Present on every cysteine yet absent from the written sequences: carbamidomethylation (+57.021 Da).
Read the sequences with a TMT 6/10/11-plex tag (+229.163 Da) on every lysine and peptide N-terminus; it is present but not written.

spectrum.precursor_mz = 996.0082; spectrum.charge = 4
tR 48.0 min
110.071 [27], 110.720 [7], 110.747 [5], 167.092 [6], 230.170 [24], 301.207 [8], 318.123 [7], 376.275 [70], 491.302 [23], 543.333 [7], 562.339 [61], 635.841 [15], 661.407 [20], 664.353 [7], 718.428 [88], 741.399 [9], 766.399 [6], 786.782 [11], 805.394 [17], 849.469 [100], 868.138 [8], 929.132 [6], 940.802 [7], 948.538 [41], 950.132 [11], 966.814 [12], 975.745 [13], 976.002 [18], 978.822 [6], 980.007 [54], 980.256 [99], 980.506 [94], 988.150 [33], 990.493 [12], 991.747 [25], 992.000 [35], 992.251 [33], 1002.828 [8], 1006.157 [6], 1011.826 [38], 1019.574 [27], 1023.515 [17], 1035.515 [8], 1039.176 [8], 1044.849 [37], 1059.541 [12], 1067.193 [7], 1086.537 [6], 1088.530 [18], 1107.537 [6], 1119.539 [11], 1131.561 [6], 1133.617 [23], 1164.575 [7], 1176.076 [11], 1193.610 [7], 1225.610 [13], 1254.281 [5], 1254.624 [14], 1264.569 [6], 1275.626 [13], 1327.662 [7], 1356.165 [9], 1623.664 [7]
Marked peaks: [(376.28, "y1"), (491.30, "y2"), (562.34, "y3"), (661.41, "y4"), (718.43, "y5"), (849.47, "y6"), (948.54, "y7"), (1019.57, "y8"), (1133.62, "y9"), (635.84, "y10(2+)"), (664.35, "y11(2+)"), (766.40, "y13(2+)"), (786.78, "y19(3+)"), (868.14, "y21(3+)"), (1059.54, "y26(3+)"), (301.21, "b1"), (543.33, "b3"), (805.39, "b5"), (1264.57, "b9"), (1623.66, "b12"), (1119.54, "b16(2+)"), (1176.08, "b17(2+)"), (1225.61, "b18(2+)"), (1327.66, "b20(2+)"), (1356.17, "b21(2+)"), (950.13, "b22(3+)"), (988.15, "b23(3+)"), (1011.83, "b24(3+)"), (1044.85, "b25(3+)"), (1088.53, "b26(3+)"), (1107.54, "b27(3+)"), (741.40, "b5-64"), (980.01, "precursor-64(4+)"), (991.75, "precursor-17(4+)"), (110.07, "H immonium"), (230.17, "cleaved tag"), (980.26, "precursor-64(4+) iso1"), (980.51, "precursor-64(4+) iso2"), (992.00, "precursor-17(4+) iso1"), (992.25, "precursor-17(4+) iso2")]
Potential peptides:
#1 ALEM[+15.9949]DGWTDDEDKGTVLVGFGHNAVMGVADK 99%
Formula: C165[13C]12H277N40[15N]3O56S2; Mass error: +3.3 ppm; Share of listed intensity explained: 84%; Cleavages seen: 20 of 30; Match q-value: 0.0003; Observed mass: 3980.004 Da; Order not shown by the fragments: L2-E3, M4-D5, G6-D9, E11-D12, K13-V16, G19-F20

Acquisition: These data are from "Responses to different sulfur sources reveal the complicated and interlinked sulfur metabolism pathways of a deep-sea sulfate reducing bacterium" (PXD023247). Sample species: Oceanidesulfovibrio marinus. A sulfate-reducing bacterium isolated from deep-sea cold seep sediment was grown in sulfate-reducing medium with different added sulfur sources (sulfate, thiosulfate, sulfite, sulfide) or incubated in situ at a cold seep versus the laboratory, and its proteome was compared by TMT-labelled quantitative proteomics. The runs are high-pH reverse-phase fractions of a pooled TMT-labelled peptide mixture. Conditions of this sample: run type: fraction series; strain: CS1; material: cells. Digest: trypsin. The instrument in this experiment was Q Exactive Plus; ions were fragmented by HCD.